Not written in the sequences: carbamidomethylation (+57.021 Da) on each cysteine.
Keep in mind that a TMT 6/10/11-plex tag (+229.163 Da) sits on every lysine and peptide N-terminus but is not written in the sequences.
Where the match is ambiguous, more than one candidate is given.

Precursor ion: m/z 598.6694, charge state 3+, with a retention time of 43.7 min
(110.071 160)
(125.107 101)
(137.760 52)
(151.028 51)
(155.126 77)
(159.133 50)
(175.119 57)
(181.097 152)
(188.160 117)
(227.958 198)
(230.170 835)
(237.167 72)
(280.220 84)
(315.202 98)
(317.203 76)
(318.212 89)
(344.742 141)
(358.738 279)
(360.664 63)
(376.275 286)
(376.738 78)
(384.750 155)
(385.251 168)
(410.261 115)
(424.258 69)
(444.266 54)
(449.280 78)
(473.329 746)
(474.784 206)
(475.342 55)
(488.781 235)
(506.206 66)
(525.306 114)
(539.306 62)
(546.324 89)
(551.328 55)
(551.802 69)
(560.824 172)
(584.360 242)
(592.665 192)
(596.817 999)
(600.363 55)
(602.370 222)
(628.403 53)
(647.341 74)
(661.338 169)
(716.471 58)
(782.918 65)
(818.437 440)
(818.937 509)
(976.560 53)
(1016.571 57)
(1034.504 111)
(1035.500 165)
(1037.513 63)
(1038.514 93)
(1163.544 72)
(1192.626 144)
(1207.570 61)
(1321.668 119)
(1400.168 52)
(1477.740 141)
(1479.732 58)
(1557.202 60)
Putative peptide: KEMETDEPK
How sure: very strong
Lower-ranked matches: none close
PTMs: only the fixed ones | Elemental formula: C69[13C]12H135N14[15N]3O25S | Theoretical neutral mass: 1792.9849 Da | Precursor mass error: +0.8 ppm | Explained intensity: 53% | Backbone bonds with an ion: 8 of 8 | Observed mass: 1792.986 Da | Order taken from the database: none
Ions assigned:
230.170,tag ion
237.167,y2++
358.738,b2++
376.275,y1+
424.258,b3++
473.329,y2+
488.781,b4++
539.306,b5++
584.360,y3-H2O+
592.665,p-H2O+++
596.817,b6++
602.370,y3+
661.338,b7++
716.471,b2+
818.437,y5+
976.560,b4+
1192.626,b6+
1207.570,y8+
1321.668,b7+

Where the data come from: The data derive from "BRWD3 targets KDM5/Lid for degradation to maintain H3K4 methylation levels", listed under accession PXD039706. This sample is of Drosophila melanogaster origin. Experimental condition: material: embryos; time: 18-24 h after egg laying; extract: anti-HA immunoprecipitation; mixed conditions: BRWD3-HA IP and Oregon-R control IP, 3 replicates each. Digest: trypsin. The instrument in this experiment was Orbitrap Fusion; ions were fragmented by HCD.